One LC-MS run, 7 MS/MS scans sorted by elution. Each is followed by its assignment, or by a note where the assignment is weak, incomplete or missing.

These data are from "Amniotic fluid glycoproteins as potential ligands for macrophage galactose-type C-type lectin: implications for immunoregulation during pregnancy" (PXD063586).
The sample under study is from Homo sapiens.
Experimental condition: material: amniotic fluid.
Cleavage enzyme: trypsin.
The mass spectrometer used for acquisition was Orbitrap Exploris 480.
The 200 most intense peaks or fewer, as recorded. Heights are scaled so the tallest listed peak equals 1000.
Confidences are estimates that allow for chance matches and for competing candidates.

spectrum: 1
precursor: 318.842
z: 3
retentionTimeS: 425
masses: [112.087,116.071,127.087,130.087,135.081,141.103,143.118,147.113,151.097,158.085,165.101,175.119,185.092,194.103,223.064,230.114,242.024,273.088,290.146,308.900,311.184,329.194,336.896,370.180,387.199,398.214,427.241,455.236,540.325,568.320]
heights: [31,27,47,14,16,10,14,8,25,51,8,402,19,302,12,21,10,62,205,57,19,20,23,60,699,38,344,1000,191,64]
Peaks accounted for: y1 at 175.119, y2 at 290.146, y3 at 387.199, y3²⁺ at 194.103, b2 at 311.184, b3 at 398.214, b4 at 455.236, b5 at 568.320, a4 at 427.241, a5 at 540.325, int. PS at 185.092, imm. R-NH3 at 112.087
Candidates: {"[Carbamidomethyl]-RPSGIPDR": "favoured, 70%", "anything else": "outside chance, 30%"}

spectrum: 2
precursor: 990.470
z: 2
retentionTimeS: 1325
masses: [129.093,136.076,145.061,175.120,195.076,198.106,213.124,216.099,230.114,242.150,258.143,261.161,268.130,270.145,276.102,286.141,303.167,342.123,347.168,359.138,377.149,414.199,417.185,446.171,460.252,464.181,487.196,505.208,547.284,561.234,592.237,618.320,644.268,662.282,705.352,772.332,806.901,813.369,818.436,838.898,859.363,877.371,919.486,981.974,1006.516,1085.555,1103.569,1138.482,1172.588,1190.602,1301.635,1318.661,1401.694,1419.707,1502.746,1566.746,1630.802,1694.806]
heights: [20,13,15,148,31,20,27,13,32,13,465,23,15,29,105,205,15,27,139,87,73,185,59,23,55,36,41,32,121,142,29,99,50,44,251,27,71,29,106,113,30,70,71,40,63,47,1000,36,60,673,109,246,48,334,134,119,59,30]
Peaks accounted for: y1 at 175.120, y3 at 347.168, y4 at 460.252, y5 at 547.284, y6 at 618.320, y7 at 705.352, y8 at 818.436, y12 at 1190.602, y13 at 1318.661, y14 at 1419.707, y15 at 1566.746, y16 at 1694.806, b2 at 286.141, b3 at 414.199, b4 at 561.234, b5 at 662.282, y12-H2O at 1172.588, y13-NH3 at 1301.635, y14-H2O at 1401.694, y15-CH4SO at 1502.746, y16-CH4SO at 1630.802, y16-H2O²⁺ at 838.898, b2-H2O at 268.130, b5-H2O at 644.268, b6-H2O at 772.332, a1 at 145.061, a2 at 258.143, int. TQ at 230.114, int. IQ at 242.150, int. QM[Oxidation] at 276.102, int. QM[Oxidation]T-H2O at 359.138, int. QM[Oxidation]T at 377.149, int. QM[Oxidation]TQ at 505.208
Candidates: {"[Carbamidomethyl]-DIQM[Oxidation]TQTPSSLSASLGDR": "favoured, 65%", "D[Carbamidomethyl]IQM[Oxidation]TQTPSSLSASLGDR": "outside chance, 10%", "anything else": "outside chance, 25%"}
The peaks do not settle the modification site.

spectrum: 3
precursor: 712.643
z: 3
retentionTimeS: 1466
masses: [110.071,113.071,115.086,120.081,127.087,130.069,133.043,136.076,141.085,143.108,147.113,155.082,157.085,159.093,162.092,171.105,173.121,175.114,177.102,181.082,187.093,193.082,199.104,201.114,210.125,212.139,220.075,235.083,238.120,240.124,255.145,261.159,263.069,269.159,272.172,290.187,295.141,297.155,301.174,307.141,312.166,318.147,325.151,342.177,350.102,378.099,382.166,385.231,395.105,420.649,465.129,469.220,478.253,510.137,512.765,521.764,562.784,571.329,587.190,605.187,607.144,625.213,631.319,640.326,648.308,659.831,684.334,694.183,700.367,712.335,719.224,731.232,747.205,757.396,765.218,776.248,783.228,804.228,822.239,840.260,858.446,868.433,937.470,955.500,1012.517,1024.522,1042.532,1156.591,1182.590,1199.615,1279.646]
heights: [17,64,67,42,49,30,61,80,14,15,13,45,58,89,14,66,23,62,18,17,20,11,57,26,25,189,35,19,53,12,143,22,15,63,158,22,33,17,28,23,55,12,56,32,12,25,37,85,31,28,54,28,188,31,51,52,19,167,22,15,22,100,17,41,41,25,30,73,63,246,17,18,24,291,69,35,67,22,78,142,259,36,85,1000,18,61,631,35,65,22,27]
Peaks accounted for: y2 at 272.172, y4 at 571.329, y6 at 757.396, y7 at 858.446, y8 at 955.500, y8²⁺ at 478.253, y9 at 1042.532, y9²⁺ at 521.764, b3 at 395.105, b4 at 510.137, b7 at 783.228, y2-NH3 at 255.145, y5-NH3²⁺ at 342.177, y9-H2O at 1024.522, y9-H2O²⁺ at 512.765, b5-H2O at 607.144, b6-H2O at 694.183, b7-H2O at 765.218, b8-CH4SO at 776.248, b8-H2O at 822.239, a1 at 133.043, a2 at 220.075, int. GP-CO at 127.087, int. GP at 155.082, int. M[Oxidation]D at 263.069, int. SM[Oxidation]D at 350.102, int. M[Oxidation]DD at 378.099, int. SM[Oxidation]DD at 465.129, int. PTGEWL at 684.334, imm. W at 159.093
Candidates: {"C[Carbamidomethyl]SM[Oxidation]DDSAGPRSPTGEWLPR picked at isotope +1": "probable, 90%"}

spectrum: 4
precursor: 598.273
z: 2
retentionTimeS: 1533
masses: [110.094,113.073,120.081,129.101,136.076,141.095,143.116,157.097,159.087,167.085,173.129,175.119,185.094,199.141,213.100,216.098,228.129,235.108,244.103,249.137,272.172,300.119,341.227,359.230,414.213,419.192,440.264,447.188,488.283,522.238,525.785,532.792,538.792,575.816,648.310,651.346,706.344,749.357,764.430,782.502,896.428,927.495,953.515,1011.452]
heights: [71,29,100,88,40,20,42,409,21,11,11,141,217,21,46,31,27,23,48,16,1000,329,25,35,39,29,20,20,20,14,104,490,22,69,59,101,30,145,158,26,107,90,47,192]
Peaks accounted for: y1 at 175.119, y2 at 272.172, y5 at 648.310, y6 at 749.357, y7 at 896.428, y8 at 1011.452, b2 at 185.094, b3 at 300.119, b4 at 447.188, a2 at 157.097, a4 at 419.192, int. TN at 216.098, imm. F at 120.081
Candidates: {"[Delta:H(2)C(2)]-SADFTNFDPR": "probable, 85%", "anything else": "outside chance, 15%"}

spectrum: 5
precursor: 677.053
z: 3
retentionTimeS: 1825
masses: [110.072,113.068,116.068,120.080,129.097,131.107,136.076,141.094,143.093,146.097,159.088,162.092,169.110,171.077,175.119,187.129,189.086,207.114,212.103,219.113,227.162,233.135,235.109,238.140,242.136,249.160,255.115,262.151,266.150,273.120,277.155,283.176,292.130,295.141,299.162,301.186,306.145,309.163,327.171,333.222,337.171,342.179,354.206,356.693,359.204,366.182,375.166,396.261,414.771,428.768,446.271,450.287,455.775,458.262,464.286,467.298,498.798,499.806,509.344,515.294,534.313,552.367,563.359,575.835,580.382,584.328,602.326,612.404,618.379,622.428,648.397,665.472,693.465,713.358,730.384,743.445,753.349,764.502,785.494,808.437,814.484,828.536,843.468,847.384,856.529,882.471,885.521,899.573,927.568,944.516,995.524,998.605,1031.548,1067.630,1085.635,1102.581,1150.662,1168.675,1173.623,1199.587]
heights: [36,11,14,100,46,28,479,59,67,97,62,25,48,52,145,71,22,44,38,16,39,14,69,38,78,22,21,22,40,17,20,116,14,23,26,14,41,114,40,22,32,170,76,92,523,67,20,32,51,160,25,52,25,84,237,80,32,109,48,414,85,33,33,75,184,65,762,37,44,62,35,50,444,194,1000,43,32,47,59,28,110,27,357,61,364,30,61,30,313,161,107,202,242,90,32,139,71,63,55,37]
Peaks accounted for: y1 at 175.119, y2 at 262.151, y3 at 359.204, y5 at 515.294, y6 at 602.326, y7 at 730.384, y8 at 843.468, y9 at 944.516, y10 at 1031.548, y11 at 1102.581, y12 at 1173.623, b4 at 467.298, b5 at 580.382, b6 at 693.465, b7 at 856.529, b7²⁺ at 428.768, b8 at 927.568, b8²⁺ at 464.286, b9 at 998.605, b9²⁺ at 499.806, b10 at 1085.635, y3-NH3 at 342.179, y7-NH3 at 713.358, y7-H2O²⁺ at 356.693, b5-NH3 at 563.359, b8-NH3²⁺ at 455.775, b10-H2O at 1067.630, b10-H2O²⁺ at 534.313, b11-H2O at 1168.675, a6 at 665.472, a7 at 828.536, a8 at 899.573, int. ST-H2O at 171.077, int. ST at 189.086, int. YA-CO at 207.114, int. YA at 235.109, int. IY-CO at 249.160, int. QSG at 273.120, int. IY at 277.155, int. PK[Carbamidomethyl] at 283.176, int. YAA at 306.145, int. PK[Carbamidomethyl]L at 396.261, int. PK[Carbamidomethyl]LL at 509.344, int. PK[Carbamidomethyl]LLI at 622.428, int. PK[Carbamidomethyl]LLIY at 785.494, imm. Y at 136.076
Candidates: {"APK[Carbamidomethyl]LLIYAASTLQSGVPSR": "uncertain, 45%", "[Carbamidomethyl]-APKLLIYAASTLQSGVPSR": "outside chance, 25%", "anything else": "outside chance, 30%"}
The peaks do not settle the modification site.

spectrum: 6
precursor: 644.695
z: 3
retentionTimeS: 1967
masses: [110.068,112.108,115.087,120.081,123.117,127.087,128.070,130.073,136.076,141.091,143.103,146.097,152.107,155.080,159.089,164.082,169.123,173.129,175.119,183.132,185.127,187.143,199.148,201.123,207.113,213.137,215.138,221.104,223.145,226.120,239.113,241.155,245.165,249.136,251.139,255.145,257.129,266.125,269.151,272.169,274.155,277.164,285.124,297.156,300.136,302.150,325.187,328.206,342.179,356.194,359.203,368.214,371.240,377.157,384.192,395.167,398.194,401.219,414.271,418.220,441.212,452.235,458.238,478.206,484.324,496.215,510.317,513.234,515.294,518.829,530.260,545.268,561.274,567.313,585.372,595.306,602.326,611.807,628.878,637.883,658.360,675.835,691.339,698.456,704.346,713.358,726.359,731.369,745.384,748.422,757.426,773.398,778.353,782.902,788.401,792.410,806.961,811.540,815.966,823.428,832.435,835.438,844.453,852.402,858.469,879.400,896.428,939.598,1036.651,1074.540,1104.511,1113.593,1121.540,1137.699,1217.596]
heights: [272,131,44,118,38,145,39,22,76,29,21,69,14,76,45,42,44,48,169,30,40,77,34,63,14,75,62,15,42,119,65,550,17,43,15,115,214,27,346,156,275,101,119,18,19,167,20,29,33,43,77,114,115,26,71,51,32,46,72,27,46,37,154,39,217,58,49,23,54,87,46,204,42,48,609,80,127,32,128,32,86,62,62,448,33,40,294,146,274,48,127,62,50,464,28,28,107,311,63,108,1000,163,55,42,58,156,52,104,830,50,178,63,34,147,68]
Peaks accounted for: y1 at 175.119, y2 at 272.169, y3 at 371.240, y4 at 484.324, y5 at 585.372, y6 at 698.456, y7 at 811.540, y8 at 939.598, y9 at 1036.651, y9²⁺ at 518.829, y10 at 1137.699, y11²⁺ at 637.883, y14²⁺ at 815.966, b1 at 155.080, b2 at 302.150, b3 at 401.219, b4 at 530.260, b6²⁺ at 398.194, b7 at 896.428, b9 at 1121.540, b9²⁺ at 561.274, y2-NH3 at 255.145, y9-NH3²⁺ at 510.317, y11-H2O²⁺ at 628.878, y13-H2O²⁺ at 757.426, y14-H2O²⁺ at 806.961, b2-NH3 at 285.124, b3-NH3 at 384.192, b4-NH3 at 513.234, b6-NH3 at 778.353, b7-NH3 at 879.400, b9-NH3 at 1104.511, b10-NH3 at 1217.596, a1 at 127.087, a2 at 274.155, int. LT-CO at 187.143, int. LT at 215.138, int. HT-H2O at 221.104, int. PQ at 226.120, int. HT at 239.113, int. QH at 266.125, int. EQH-H2O at 377.157, int. EQH at 395.167, int. EQHT at 496.215, imm. F at 120.081
Candidates: {"[Delta:H(2)C(2)]-QFVEQHTPQLLTLVPR": "favoured, 80%", "anything else": "outside chance, 20%"}

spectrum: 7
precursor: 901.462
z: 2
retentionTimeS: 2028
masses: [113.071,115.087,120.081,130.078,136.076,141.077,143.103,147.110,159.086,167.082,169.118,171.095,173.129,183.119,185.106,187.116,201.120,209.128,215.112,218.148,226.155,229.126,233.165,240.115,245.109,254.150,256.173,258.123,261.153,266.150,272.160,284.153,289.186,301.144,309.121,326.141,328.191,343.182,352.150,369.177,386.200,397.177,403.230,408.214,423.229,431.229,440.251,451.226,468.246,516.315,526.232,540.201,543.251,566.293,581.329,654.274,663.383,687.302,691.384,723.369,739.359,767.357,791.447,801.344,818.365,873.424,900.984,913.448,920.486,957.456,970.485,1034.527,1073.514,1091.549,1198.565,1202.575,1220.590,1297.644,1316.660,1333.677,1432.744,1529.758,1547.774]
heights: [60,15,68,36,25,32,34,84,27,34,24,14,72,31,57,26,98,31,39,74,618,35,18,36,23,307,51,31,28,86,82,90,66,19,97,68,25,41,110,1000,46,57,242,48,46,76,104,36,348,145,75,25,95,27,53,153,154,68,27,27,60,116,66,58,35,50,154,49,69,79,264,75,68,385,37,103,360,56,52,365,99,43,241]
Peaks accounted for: no ion series assigned
Candidates: no confident match